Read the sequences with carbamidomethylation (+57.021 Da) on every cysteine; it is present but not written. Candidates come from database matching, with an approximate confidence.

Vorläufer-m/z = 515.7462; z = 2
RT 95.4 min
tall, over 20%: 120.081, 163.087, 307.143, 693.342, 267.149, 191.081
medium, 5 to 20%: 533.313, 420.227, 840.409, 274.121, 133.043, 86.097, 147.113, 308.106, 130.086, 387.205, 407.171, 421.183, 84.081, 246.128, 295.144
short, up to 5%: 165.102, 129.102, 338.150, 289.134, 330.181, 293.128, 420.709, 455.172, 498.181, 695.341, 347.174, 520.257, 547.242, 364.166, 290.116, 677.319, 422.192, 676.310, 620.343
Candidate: (+43.01)-FFCLLCK (0.99)
Modified residues: carbamylation on the N-terminus | Molecular formula: C47H71N11O11S2 | Calculated mass: 1029.4776 Da | Precursor mass error: +0.2 ppm | Matched intensity: 85% | Neutral mass: 1029.478 Da
Fragment matches: y1 at 147.113 | y2 at 307.143 | y3 at 420.227 | y4 at 533.313 | y5 at 693.342 | y5²⁺ at 347.174 | y6 at 840.409 | y6²⁺ at 420.709 | b1 at 191.081 | b2 at 338.150 | b3 at 498.181 | y1-H2O at 129.102 | y1-NH3 at 130.086 | y2-H2O at 289.134 | y2-NH3 at 290.116 | y5-NH3 at 676.310 | a1 at 163.087 | internal-CL-CO at 246.128 | internal-CL at 274.121 | internal-FC at 308.106 | internal-CLL at 387.205 | immonium K-NH3 at 84.081 | immonium L/I at 86.097 | immonium F at 120.081 | immonium C(cam) at 133.043

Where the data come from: Sample source (organism): Homo sapiens. Sample details: strain: U2OS; treatment: hydroxyurea; time: 24 h; extract: His10-SUMO-2 conjugate purification (denaturing). Enzyme used for proteolysis: trypsin. Ion dissociation was performed by HCD.